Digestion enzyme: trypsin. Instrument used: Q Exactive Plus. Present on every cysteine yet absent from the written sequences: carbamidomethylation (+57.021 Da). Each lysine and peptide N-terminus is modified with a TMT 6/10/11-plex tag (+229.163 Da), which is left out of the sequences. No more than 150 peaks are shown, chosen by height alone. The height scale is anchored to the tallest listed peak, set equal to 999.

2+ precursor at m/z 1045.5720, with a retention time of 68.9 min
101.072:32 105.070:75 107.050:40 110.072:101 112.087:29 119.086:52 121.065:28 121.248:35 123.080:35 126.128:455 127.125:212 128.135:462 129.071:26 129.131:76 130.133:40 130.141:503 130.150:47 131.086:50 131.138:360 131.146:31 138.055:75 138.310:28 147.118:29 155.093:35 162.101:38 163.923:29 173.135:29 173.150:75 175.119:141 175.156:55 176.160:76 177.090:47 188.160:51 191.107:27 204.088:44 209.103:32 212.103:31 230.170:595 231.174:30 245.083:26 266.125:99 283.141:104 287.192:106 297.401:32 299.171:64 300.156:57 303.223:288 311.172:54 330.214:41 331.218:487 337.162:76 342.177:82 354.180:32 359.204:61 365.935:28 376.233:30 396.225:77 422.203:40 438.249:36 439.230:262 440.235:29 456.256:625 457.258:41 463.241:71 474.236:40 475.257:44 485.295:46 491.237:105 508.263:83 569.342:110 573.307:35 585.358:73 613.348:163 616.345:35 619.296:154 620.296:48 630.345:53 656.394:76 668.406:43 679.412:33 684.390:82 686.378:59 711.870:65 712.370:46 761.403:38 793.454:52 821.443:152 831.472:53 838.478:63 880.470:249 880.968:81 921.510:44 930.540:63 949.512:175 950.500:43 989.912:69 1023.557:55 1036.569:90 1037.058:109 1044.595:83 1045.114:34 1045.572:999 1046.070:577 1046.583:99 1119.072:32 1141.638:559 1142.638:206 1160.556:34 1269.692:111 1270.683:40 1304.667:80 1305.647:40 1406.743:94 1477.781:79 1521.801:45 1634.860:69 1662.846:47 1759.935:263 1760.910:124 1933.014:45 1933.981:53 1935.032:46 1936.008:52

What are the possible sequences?
1. TPGQAHQPNVYVLPPSR, very strong, 99%

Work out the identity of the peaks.
101.072  imm Q
110.072  imm H
112.087  imm R-NH3
126.128  reporter ion
127.125  reporter ion
128.135  reporter ion
129.131  reporter ion
130.133  reporter ion
130.141  reporter ion
131.138  reporter ion
131.146  reporter ion
175.119  y1
209.103  internal AH
212.103  internal PN
230.170  tag ion
231.174  tag ion isotope
266.125  internal HQ
283.141  internal PGQ
303.223  a1
311.172  internal PNV
331.218  b1
337.162  internal QAH
342.177  y3-NH3
354.180  internal PGQA
359.204  y3
438.249  y4-H2O
439.230  y4-NH3
440.235  y4-NH3 isotope
456.256  y4
457.258  y4 isotope
474.236  internal PNVY
485.295  b3
491.237  internal PGQAH
569.342  y5
573.307  internal PNVYV
585.358  a4
613.348  b4
619.296  internal PGQAHQ
620.296  internal PGQAHQ isotope
630.345  b10++
656.394  a5
668.406  y6
684.390  b5
711.870  b11++
712.370  b11++ isotope
761.403  b12++
793.454  a6
821.443  b6
831.472  y7
880.470  y16++
880.968  y16++ isotope
921.510  a7
930.540  y8
949.512  b7
1036.569  parent-H2O++
1045.572  parent++
1046.070  parent++ isotope
1141.638  y10
1142.638  y10 isotope
1269.692  y11
1406.743  y12
1477.781  y13
1521.801  b12
1634.860  b13
1662.846  y15
1759.935  y16

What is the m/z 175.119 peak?
mz=175.119; ion=y1; description=the last residue (R), charge 1+

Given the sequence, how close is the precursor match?
By calculation the m/z is 1045.5709, which means an error of +1.1 ppm.

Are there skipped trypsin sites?
No.

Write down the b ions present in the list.
b1, b3, b4, b5, b6, b7, b10, b11, b12 and b13.